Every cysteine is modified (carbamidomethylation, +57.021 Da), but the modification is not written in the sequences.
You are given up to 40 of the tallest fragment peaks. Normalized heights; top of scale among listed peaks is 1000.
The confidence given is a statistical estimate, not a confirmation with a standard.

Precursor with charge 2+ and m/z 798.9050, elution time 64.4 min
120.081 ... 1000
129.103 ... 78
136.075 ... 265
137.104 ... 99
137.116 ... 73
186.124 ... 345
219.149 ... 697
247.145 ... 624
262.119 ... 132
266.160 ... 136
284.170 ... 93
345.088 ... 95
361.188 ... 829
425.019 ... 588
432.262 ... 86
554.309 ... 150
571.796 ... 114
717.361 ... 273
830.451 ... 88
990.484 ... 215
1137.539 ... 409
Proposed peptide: VFNVFCLYGNVEK(+8.01) (very high)
Modifications: a heavy SILAC label on K13; Theoretical neutral mass: 1595.7897 Da; Precursor error: +3.6 ppm; Bond coverage: 7 of 12; Measured neutral mass: 1595.795 Da; Order taken from the database: V1-F2, V4-F5, G9-V11, E12-K13
Labelled peaks:
120.081 ... 1000 = imm F
129.103 ... 78 = n/a
136.075 ... 265 = imm Y
137.104 ... 99 = n/a
137.116 ... 73 = y1-H2O
186.124 ... 345 = n/a
219.149 ... 697 = a2
247.145 ... 624 = b2
262.119 ... 132 = internal-FN
266.160 ... 136 = y2-H2O
284.170 ... 93 = y2
345.088 ... 95 = n/a
361.188 ... 829 = b3
425.019 ... 588 = n/a
432.262 ... 86 = n/a
554.309 ... 150 = y5
571.796 ... 114 = n/a
717.361 ... 273 = y6
830.451 ... 88 = y7
990.484 ... 215 = y8
1137.539 ... 409 = n/a

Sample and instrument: SILAC-labeled Huh7.5 cells, biotin labeling, streptavidin pull-down of mixed light/heavy lysates, SDS-PAGE and in-gel trypsin digestion; nanoAcquity C18 60 min gradient, Q Exactive DDA top15 HCD. The sample: organism: Homo sapiens; hepatitis C virus; strain: Huh7.5; material: cell lysate streptavidin pull-down; extract: biotinylated proteins, streptavidin enrichment, in-gel trypsin digest. Cleaved with trypsin. Precursors were fragmented using HCD; instrument: Q Exactive.